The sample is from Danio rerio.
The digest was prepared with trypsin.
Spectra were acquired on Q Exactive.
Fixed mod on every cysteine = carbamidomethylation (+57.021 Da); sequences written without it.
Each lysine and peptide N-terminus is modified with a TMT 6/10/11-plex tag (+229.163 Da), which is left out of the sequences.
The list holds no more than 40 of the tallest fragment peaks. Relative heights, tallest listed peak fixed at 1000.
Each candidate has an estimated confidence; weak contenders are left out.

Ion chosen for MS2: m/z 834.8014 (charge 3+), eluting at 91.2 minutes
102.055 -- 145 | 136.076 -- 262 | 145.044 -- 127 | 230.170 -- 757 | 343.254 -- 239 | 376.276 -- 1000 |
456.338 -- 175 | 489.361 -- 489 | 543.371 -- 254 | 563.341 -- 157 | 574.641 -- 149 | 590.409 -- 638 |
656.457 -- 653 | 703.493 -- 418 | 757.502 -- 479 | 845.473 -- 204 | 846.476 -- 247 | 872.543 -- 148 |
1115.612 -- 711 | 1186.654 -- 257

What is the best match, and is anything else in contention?
LLSLTNEDALAGNEELTIK (prob. 0.99)

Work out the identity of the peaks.
m/z 102.055: imm(E)
m/z 230.170: whole tag
m/z 343.254: b(1)+
m/z 376.276: y(1)+
m/z 456.338: b(2)+
m/z 489.361: y(2)+
m/z 543.371: b(3)+
m/z 590.409: y(3)+
m/z 656.457: b(4)+
m/z 703.493: y(4)+
m/z 757.502: b(5)+
m/z 1115.612: b(8)+
m/z 1186.654: b(9)+